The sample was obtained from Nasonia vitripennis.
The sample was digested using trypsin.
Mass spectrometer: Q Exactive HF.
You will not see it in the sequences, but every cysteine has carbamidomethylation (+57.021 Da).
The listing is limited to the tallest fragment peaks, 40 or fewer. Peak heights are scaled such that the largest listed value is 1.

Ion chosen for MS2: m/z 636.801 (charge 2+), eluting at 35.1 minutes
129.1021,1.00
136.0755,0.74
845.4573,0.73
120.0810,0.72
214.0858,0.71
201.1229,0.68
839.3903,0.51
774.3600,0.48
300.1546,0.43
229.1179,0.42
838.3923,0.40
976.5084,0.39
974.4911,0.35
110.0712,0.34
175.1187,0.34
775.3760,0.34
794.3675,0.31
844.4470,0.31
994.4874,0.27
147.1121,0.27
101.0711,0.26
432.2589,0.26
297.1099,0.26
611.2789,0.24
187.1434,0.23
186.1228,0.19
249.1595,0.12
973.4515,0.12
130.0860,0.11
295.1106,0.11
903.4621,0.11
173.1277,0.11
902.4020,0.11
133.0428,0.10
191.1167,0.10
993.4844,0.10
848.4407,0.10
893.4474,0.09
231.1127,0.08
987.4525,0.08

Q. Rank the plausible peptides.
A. DIAAQYTTM(ox)SR - 99%

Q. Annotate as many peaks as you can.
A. 101.07 is Q immonium | 136.08 is Y immonium | 175.12 is y1 | 201.12 is a2 | 229.12 is b2 | 300.15 is b3 | 611.28 is y5 | 902.40 is y7

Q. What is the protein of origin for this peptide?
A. N-sulfoglucosamine sulfohydrolase (100119668, A0A7M7GF08), residues 238 to 248.

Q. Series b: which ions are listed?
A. b2 and b3.

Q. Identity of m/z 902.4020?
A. The peak at m/z 902.4020 belongs to y7, i.e. the last 7 residues (QYTTMSR), charge 1+.

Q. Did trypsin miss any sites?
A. No site was missed.